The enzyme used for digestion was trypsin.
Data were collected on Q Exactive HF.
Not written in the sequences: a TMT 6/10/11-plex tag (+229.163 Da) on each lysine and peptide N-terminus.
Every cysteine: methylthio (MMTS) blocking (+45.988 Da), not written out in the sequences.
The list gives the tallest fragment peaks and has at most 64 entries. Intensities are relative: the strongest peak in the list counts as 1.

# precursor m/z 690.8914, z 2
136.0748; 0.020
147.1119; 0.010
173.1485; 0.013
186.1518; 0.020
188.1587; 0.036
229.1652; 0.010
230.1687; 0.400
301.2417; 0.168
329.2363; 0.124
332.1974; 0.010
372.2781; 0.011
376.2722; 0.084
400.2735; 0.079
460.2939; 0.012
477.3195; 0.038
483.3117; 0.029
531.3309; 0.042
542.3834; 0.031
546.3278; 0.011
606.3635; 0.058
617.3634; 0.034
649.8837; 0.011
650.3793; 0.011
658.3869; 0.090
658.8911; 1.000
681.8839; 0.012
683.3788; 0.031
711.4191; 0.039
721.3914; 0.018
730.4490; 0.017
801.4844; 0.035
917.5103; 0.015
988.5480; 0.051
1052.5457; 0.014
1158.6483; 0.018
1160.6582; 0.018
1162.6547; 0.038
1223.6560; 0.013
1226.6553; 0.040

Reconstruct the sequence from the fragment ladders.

With a charge of 2+, the precursor at m/z 690.8914 amounts to 1379.768 Da as a neutral molecule.

y series, read from the C-terminus, starting from water plus a proton (19.018):
y1 376.2722: +357.2544 = K(+229.16)
y2 477.3195: +101.0473 = T
y3 606.3635: +129.0440 = E
y4 721.3914: +115.0279 = D
y? 1052.5457: +331.1543 = residues not identified by this step
Step from the last y ion to MH+: 328.23 = V with the terminal +229.16

Here is the b series, read from the N-terminus and starting from a proton (1.007):
b1 329.2363: +328.2290 = V with the terminal +229.16
b2 400.2735: +71.0372 = A

From b 400.2735, y 721.3914 and the neutral mass: 260.12 = maybe L/I + M(+15.99), or P + Y; order not shown

Together the steps give VA<260.12>DETK, with each open stretch written as its mass.

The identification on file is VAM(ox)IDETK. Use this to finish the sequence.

The gap of 260.12 is M(ox)I, calculated 260.119.
The peptide's calculated mass is 1379.774 Da.

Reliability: confident, 99%
Matched peaks:
mz,ion
376.2722,y1+
477.3195,y2+
606.3635,y3+
721.3914,y4+
1052.5457,y7+
329.2363,b1+
400.2735,b2+
460.2939,y2-NH3+
917.5103,y6-CH4SO+
988.5480,y7-CH4SO+
483.3117,b3-CH4SO+
711.4191,b5-CH4SO+
301.2417,a1+
372.2781,a2+
658.8911,parent-CH4SO++
681.8839,parent-H2O++
230.1687,cleaved tag